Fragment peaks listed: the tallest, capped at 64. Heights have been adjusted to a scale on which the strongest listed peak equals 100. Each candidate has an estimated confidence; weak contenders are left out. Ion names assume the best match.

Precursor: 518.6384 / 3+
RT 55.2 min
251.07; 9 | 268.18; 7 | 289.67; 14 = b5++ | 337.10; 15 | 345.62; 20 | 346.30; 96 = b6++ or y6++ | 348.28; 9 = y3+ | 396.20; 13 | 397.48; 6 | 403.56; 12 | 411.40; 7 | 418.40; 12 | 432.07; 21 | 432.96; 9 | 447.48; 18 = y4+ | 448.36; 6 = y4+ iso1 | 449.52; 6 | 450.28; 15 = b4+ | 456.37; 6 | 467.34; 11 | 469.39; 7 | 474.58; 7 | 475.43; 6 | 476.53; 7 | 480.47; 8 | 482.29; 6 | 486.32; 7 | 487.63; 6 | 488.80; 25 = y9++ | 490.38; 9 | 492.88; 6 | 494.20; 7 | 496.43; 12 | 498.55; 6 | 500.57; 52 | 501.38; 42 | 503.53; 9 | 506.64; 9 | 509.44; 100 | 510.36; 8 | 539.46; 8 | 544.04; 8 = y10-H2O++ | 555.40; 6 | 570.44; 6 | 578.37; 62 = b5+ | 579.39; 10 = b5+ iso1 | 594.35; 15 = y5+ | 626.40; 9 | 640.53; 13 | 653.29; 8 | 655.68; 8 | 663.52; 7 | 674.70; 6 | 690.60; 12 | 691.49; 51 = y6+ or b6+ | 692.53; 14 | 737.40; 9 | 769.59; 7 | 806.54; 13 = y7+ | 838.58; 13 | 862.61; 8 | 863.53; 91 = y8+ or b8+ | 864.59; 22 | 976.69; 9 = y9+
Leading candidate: R(+10.01)PSVQIGDPFVGK(+8.01)K(+8.01)
Confidence in the match: confident, 99%
Modified residues: a heavy SILAC label on R1, a heavy SILAC label on K13 and a heavy SILAC label on K14
Formula: C51[13C]18H114N12[15N]8O19
Calculated monoisotopic mass: 1552.8936 Da
Precursor mass error: -0.1 ppm
Explained intensity: 41%
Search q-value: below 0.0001
Protein: Phosphoribosylformylglycinamidine synthase subunit PurL (purL, A6QFS7)
Residues: 241-254
Residues the ladder does not order: R1-V4, I6-G7, D8-P9, G12-K14

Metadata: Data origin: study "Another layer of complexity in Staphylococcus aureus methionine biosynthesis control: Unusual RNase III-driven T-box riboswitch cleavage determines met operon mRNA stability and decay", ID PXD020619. The material is from Staphylococcus aureus subsp. aureus str. Newman. The proteins were cleaved with trypsin. Fragmentation method: CID. Fragment masses are of low resolution, good to about 0.5 m/z.